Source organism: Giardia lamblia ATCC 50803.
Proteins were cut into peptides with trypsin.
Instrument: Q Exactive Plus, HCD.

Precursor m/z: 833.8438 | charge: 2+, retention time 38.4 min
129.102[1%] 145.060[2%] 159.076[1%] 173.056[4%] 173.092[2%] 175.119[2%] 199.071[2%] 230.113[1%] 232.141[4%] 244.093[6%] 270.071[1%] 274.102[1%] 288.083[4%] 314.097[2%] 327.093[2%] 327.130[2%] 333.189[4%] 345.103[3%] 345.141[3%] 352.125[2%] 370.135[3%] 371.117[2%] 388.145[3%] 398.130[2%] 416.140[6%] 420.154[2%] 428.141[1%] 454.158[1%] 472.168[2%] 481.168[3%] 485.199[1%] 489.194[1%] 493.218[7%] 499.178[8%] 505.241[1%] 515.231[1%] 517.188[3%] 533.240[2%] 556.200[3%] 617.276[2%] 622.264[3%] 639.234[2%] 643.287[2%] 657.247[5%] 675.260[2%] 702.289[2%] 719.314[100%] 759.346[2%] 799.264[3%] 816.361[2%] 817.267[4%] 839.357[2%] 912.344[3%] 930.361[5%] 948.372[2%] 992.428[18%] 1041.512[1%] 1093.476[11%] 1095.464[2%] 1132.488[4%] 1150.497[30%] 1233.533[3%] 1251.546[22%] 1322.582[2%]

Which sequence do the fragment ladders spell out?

Neutral mass 1665.673 Da (precursor m/z 833.8438, 2+).

y ladder, starting at 19.018 for water plus a proton, read from the C-terminus:
y1 175.119: +156.101 = R
y2 232.141: +57.022 = G
y3 333.189: +101.048 = T
y4 493.218: +160.029 = C(+57.02)
y5 622.264: +129.046 = E
y6 719.314: +97.050 = P
y8 992.428: +273.114 = maybe C(+57.02) + L/I, or S + W; order not shown
y9 1093.476: +101.048 = T
y10 1150.497: +57.021 = G
y11 1251.546: +101.049 = T
y12 1322.582: +71.036 = A
From: last y ion; to: whole peptide (MH+); difference: 344.10 = a stretch that the mass alone does not identify

b series, N-terminal residue first, counted from a proton (1.007):
b2 173.056: +172.049 = maybe D + G; order not shown
b3 288.083: +115.027 = D
b4 345.103: +57.020 = G
b5 416.140: +71.037 = A
b6 517.188: +101.048 = T
b8 675.260: +158.072 = maybe A + S, or G + T; order not shown
b10 948.372: +273.112 = maybe C(+57.02) + L/I, or S + W; order not shown

From these steps alone: <gap 172.049>DGATGT<gap 273.112>PEC(+57.02)TGR.

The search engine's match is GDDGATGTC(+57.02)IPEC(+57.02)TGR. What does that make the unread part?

Gap 172.049 -> GD (172.048)
Gap 273.112 -> C(+57.02)I (273.115)
The peptide's calculated mass is 1665.672 Da.

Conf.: 99%
Fragment annotation:
a2 145.060
internal-TG 159.076
b2 173.056
internal-AT 173.092
y1 175.119
internal-GAT 230.113
y2 232.141
internal-DGA 244.093
b3-H2O 270.071
b3 288.083
b4-H2O 327.093
y3 333.189
b4 345.103
internal-DGAT 345.141
a5 388.145
b5-H2O 398.130
b5 416.140
internal-TGTC(+57.02) 420.154
a6 489.194
y4 493.218
b6-H2O 499.178
b6 517.188
b7-H2O 556.200
y11-H2O++ 617.276
y5 622.264
b8-H2O 657.247
b8 675.260
y6-NH3 702.289
y6 719.314
b10-H2O 930.361
b10 948.372
y8 992.428
y9 1093.476
y10-H2O 1132.488
y10 1150.497
y11-H2O 1233.533
y11 1251.546
y12 1322.582